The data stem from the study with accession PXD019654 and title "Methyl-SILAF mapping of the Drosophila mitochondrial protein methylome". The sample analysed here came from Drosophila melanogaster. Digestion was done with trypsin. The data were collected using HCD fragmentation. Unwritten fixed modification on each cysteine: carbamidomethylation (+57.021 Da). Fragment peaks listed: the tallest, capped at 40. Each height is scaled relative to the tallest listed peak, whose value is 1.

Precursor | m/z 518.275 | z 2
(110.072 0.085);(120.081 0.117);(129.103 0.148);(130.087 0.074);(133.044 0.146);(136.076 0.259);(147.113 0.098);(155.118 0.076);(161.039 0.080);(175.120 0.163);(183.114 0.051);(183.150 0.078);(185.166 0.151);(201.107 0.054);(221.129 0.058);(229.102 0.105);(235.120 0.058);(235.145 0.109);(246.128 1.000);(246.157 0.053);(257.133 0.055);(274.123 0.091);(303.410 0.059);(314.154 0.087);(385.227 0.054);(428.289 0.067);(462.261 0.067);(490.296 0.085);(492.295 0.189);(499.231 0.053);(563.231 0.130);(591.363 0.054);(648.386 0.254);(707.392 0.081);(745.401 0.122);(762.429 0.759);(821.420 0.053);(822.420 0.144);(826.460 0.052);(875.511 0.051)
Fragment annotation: 246.13 is a2, 762.43 is y7, 648.39 is y6, 492.30 is y4, 175.12 is y1, 133.04 is a1, 745.40 is y7-NH3, 120.08 is F immonium, 274.12 is b2, 591.36 is y5, 246.16 is y2, 875.51 is y8
Possible identities:
#1 CINGVFVAR (confidence 0.99)
Elemental formula: C45H74N14O12S
Calculated monoisotopic mass: 1034.5331 Da
Explained intensity: 55%
Cleavages seen: 7 of 8
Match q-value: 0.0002
Neutral mass: 1034.535 Da
Order not shown by the fragments: F6-V7